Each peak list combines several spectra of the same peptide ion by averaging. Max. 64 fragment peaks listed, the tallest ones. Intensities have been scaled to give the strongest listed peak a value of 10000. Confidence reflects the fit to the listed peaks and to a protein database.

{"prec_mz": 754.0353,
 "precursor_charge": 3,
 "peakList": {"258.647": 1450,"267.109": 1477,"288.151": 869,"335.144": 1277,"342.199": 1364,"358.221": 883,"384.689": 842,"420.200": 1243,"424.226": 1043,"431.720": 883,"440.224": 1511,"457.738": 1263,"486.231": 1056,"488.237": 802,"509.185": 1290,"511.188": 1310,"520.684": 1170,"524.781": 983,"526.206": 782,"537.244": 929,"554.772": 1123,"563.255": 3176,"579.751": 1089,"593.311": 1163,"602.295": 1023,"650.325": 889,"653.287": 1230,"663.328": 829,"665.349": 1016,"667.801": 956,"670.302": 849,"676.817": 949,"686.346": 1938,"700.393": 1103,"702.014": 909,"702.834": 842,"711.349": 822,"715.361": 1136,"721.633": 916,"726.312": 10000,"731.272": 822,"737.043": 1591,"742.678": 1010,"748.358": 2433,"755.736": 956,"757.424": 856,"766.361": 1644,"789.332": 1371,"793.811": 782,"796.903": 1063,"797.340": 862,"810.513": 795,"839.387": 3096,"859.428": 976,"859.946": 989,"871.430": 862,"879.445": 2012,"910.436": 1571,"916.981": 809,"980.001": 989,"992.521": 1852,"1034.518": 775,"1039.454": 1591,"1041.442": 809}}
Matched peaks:
b2 267.109
y2 335.144
int(LLD) 342.199
y6++ 420.200
b8++ 440.224
y4 563.255
b11-H2O++ 602.295
b6 653.287
b13-NH3++ 702.834
b13++ 711.349
y5 726.312
prec-NH3+++ 748.358
b7 766.361
y6 839.387
b8 879.445
y7 910.436
b9 992.521
y8 1039.454
Peptide candidates:
1. EHTDVAILLDNEAIYDIC[Carbamidomethyl]R [99%]
Calculated monoisotopic mass: 2259.0841 Da | Matched intensity: 45% | Bond coverage: 11 of 18

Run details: The sample was prepared from Zea mays. Fragmentation by CID.